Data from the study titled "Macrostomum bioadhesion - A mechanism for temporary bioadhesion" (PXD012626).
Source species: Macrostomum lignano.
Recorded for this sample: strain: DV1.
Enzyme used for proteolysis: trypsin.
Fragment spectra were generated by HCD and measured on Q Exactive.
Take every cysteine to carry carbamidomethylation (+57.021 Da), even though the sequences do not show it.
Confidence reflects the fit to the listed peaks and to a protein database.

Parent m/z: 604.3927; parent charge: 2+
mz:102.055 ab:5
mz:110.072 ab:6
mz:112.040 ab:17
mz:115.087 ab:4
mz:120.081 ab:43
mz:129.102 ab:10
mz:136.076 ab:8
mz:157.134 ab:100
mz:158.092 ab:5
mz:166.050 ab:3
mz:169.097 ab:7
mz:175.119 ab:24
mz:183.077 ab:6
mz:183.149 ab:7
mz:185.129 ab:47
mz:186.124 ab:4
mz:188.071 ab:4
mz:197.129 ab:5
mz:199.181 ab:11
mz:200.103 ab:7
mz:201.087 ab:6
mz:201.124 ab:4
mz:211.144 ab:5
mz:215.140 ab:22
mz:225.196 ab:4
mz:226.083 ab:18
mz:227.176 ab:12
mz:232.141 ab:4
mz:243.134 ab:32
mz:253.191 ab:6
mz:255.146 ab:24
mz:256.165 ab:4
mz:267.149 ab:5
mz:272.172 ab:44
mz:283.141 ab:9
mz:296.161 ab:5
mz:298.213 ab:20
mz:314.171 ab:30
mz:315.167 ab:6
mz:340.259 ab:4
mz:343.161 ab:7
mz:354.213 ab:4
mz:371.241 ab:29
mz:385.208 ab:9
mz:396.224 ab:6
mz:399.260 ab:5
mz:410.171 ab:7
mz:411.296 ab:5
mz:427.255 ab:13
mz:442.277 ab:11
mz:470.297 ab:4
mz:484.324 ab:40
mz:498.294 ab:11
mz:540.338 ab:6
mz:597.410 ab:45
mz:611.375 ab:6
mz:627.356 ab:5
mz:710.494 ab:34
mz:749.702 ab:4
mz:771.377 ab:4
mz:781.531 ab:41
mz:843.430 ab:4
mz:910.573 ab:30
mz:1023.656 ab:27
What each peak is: 102.055 [imm. E]; 157.134 [a2]; 158.092 [y1-NH3]; 175.119 [y1]; 183.077 [EA-H2O internal]; 185.129 [b2]; 197.129 [VP internal]; 199.181 [IL-CO internal]; 201.087 [EA internal]; 215.140 [LE-CO internal]; 227.176 [IL internal]; 243.134 [LE internal]; 255.146 [y2-NH3]; 272.172 [y2]; 296.161 [LEA-H2O internal]; 298.213 [b3]; 314.171 [LEA internal]; 340.259 [LLL internal]; 354.213 [y3-NH3]; 371.241 [y3]; 399.260 [a4]; 411.296 [ALLL internal]; 427.255 [b4]; 470.297 [a5]; 484.324 [y4]; 498.294 [b5]; 597.410 [y5]; 611.375 [b6]; 710.494 [y6]; 781.531 [y7]; 910.573 [y8]; 1023.656 [y9]
Top hit: AILEALLLVPR
Conf.: confident, 99%
Modified residues: none
Formula: C57H102N14O14
Theoretical neutral mass: 1206.7700 Da
Precursor mass error: +0.7 ppm
Matched intensity: 74%
Cleavages seen: 9 of 10
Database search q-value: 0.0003